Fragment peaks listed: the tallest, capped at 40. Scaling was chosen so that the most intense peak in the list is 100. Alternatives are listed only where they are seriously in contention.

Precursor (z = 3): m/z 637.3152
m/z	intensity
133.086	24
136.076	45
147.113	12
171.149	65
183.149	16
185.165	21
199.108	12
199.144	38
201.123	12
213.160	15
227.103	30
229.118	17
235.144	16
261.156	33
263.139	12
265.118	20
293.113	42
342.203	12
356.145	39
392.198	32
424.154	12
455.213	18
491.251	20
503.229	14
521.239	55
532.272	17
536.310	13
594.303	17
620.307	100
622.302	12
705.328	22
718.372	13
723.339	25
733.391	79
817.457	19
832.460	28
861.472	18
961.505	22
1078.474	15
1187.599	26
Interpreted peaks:
147.113 → y1+ +K
261.156 → y2+ +N
392.198 → y3+ +M
521.239 → y4+ +E
620.307 → y5+ +V
733.391 → y6+ +I
832.460 → y7+ +V
961.505 → y8+ +E
1187.599 → y10+ +PE
594.303 → y10++
199.144 → b2+ +VV
491.251 → b4+ +YE
723.339 → b6+ +MT
1078.474 → b9+ +PEE
503.229 → y4-H2O+
705.328 → b6-H2O+
171.149 → a2+
185.165 → int. VI-CO
199.108 → int. TP
201.123 → int. EV-CO
213.160 → int. VI
227.103 → int. PE
229.118 → int. EV
235.144 → int. VY-CO
263.139 → int. VY
265.118 → int. YE-CO
293.113 → int. YE
342.203 → int. EVI
356.145 → int. PEE
424.154 → int. YEM
455.213 → int. PEEV
136.076 → imm. Y
Hits:
- VVYEMTPEEVIVEMNK [99%]
Molecular formula: C84H136N18O28S2; Calculated mass: 1908.9213 Da; Bonds covered: 11 of 15; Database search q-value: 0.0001; Observed mass: 1908.924 Da; Order not fixed by the main ion series: Y3-E4, M5-T6, P7-E8

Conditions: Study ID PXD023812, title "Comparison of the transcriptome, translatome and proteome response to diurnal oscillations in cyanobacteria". Origin (species): Synechocystis sp. PCC 6803 substr. GT-I. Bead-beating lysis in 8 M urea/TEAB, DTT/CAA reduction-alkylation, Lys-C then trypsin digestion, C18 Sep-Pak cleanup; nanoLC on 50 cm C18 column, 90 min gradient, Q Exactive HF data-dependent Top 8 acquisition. Recorded for this sample: strain: PCC 6803 substrain GT-I; material: cells; medium: BG-11; setting: turbidostat photobioreactor, artificial day-night light regime, 7% CO2. Protein digestion was performed with trypsin. The mass spectrometer used was Q Exactive HF, with HCD as the fragmentation method.